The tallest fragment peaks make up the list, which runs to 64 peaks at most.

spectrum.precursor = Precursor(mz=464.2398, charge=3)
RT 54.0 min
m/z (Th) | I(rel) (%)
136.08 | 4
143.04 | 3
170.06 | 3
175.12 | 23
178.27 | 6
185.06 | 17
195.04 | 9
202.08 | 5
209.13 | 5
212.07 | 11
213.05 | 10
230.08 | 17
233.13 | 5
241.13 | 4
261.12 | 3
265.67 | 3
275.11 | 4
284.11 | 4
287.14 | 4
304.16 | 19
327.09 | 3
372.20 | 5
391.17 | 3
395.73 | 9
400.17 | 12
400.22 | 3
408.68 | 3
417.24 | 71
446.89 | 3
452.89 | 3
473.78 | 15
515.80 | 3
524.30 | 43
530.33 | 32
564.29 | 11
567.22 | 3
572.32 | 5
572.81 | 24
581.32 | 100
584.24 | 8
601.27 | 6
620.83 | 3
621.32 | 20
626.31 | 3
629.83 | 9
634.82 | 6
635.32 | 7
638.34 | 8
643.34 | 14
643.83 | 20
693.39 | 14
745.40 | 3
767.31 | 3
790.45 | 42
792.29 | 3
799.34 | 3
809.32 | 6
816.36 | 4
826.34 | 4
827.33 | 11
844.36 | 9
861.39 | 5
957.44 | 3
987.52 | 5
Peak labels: y1 175.12, y2 304.16, y3 417.24, y3++ 209.13, y4 530.33, y4++ 265.67, y5 693.39, y6 790.45, y6++ 395.73, y7++ 473.78, y8++ 524.30, y9++ 581.32, y10++ 638.34, b2 230.08, b5 601.27, b7 861.39, y2-NH3 287.14, y3-NH3 400.22, y9-H2O++ 572.32, y9-NH3++ 572.81, y10-NH3++ 629.83, b2-H2O 212.07, b2-NH3 213.05, b3-NH3 327.09, b5-NH3 584.24, b7-NH3 844.36, b8-NH3 957.44, a2 202.08, internal PY-CO 233.13, internal PY 261.12, internal NTR 372.20, immonium Y 136.08
Assignment: DNNTRPYILER
Match confidence: almost certain, 99%
Chemical formula: C59H95N19O20; Calculated mass: 1389.7001 Da; From protein: Condensin complex subunit 3 (YCG1, Q06680); Location: 233-243; Protein's organism: Saccharomyces cerevisiae; Precursor neutral mass: 1389.698 Da; Termini: one end was not made by the enzyme; Order not shown by the fragments: none

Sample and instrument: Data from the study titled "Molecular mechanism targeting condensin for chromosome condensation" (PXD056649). The sample originates from Saccharomyces cerevisiae. Conditions of this sample: material: recombinant Sgo1 (350-590) with Ycg1 (6-932, delta 499-555)-Brn1 (384-529); treatment: BS3 crosslinking; extract: gel band, trypsin digest. Proteins were proteolysed with trypsin. Tandem mass spectra were obtained on Orbitrap Fusion Lumos.